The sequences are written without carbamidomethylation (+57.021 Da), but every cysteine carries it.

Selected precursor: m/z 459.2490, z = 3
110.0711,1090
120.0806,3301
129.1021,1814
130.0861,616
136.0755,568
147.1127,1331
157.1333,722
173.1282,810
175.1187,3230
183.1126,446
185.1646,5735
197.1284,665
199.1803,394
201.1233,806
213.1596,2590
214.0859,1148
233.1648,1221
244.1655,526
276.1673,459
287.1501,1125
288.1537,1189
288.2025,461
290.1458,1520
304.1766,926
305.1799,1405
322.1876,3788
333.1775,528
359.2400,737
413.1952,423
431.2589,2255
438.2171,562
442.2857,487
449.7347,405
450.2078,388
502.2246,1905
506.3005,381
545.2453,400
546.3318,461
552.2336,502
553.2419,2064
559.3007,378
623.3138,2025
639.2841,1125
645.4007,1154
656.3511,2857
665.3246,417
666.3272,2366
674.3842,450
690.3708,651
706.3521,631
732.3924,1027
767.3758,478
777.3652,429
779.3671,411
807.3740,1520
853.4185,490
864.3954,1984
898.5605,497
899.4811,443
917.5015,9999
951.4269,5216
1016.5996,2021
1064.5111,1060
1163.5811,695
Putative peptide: VIVISGPAHPDDR
Reliability: 99%
PTMs: none
Calculated monoisotopic mass: 1374.7256 Da
Share of listed intensity explained: 32%
Backbone bonds with an ion: 9 of 12
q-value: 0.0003
Neutral mass: 1374.725 Da
Order taken from the database: V1-I2, P7-A8, P10-D11
Ions assigned: a2 = 185.1646, y9 = 951.4269, y1 = 175.1187, b2 = 213.1596, y8 = 864.3954, y4 = 502.2246, y2 = 290.1458, y7 = 807.3740, y5 = 639.2841, imm(H) = 110.0711, y10 = 1064.5111, y11 = 1163.5811

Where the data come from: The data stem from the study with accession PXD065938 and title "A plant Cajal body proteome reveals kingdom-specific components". The specimen is from Nicotiana benthamiana. Sample details: material: leaf nuclear fractions and isolated Cajal bodies; extract: fluorescence-activated sorted nuclei and particles, crosslink reversed; method: label-free, Orbitrap Exploris 480, top20 HCD; pooled peak list. Protease for the digest: trypsin. Where isotope peaks gave a fragment's charge, it was converted to its singly charged m/z.